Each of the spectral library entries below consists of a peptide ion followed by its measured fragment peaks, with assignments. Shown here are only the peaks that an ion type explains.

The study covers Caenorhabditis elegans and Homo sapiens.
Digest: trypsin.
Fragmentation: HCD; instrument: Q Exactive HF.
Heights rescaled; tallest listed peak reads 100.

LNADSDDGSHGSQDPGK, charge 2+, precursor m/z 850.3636
129.103|14 y1-18
130.086|6 y1-17
147.113|16 y1
158.093|5 internal NA-28
186.087|5 internal NA
186.123|4 y2-18
204.135|17 y2
211.108|8 b2-17
228.135|25 b2
283.176|6 y3-18
299.173|5 b3
301.115|4 internal NAD
301.187|100 y3
414.197|6 b4
643.762|5 y13^2+
688.328|14 y7
736.791|8 y15^2+
793.822|7 y16^2+
825.376|5 y8
841.365|3 parent-18^2+
841.852|4 parent-17^2+
969.429|8 y10
1012.416|4 b10
1084.476|6 y11
1382.510|6 b14-17
1399.540|23 b14
1401.547|7 y14
1472.586|5 y15
Estimated probability: 0.99

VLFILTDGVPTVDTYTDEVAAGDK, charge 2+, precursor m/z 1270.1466
185.165|10 a2
213.160|37 b2
227.175|5 internal IL
233.165|17 internal LF-28
261.160|24 internal LF
272.124|5 internal DGV
319.161|10 y3
360.228|61 b3
373.172|6 y4-17
374.244|23 internal LFI
387.188|5 internal LTDG
390.199|13 y4
413.203|13 internal PTVD
445.317|15 a4
461.234|21 y5
473.312|27 b4
487.328|8 internal LFIL
514.252|6 internal PTVDT
560.305|12 y6
586.402|7 b5
677.314|5 internal PTVDTY
689.348|18 y7
804.374|10 y8
841.486|5 b8-18
859.497|10 b8
905.422|14 y9
1068.484|7 y10
1169.533|14 y11
1284.560|12 y12
1383.632|5 y13
1563.723|9 y15-18
1581.730|100 y15
1737.821|10 y17
1852.851|5 y18
1953.902|8 y19
Estimated probability: 0.99

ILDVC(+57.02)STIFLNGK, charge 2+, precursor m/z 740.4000
120.081|42 F immonium
129.102|19 y1-18
130.087|12 y1-17
133.043|14 C(cam) immonium
147.113|23 y1
187.108|29 y2-17
197.128|10 internal TI-18
199.181|100 a2
200.140|6 internal LN-28
201.124|13 internal LD-28
204.135|18 y2
215.140|8 internal TI
227.176|40 b2
228.135|7 internal LN
229.118|13 internal LD
260.108|7 internal VC(+57.02)
301.152|10 y3-17
318.177|33 y3
328.187|6 internal LDV
342.202|65 b3
375.132|11 internal DVC(+57.02)
431.263|20 y4
561.302|8 y5-17
578.330|36 y5
691.416|11 y6
792.458|11 y7
879.491|20 y8
1039.526|22 y9
1138.584|9 y10
1253.619|20 y11
Estimated probability: 0.99

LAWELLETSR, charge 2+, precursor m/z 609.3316
84.045|5 E-18 immonium
86.097|94 L/I immonium
102.055|8 E immonium
157.134|33 a2
159.092|100 W immonium
175.119|17 y1
185.129|20 b2
199.181|23 internal LL-28
215.139|6 internal EL-28
227.176|7 internal LL
230.128|5 internal AW-28
243.134|6 internal EL
258.122|11 internal AW
262.151|5 y2
288.135|10 internal WE-28
316.129|23 internal WE
363.199|18 y3
371.208|8 b3
387.163|8 internal AWE
429.213|8 internal WEL
492.242|29 y4
500.250|9 b4
508.756|5 y8-17^2+
605.327|42 y5
718.410|60 y6
829.448|9 y7-18
847.454|51 y7
1033.532|34 y8
1104.566|15 y9
Estimated probability: 0.99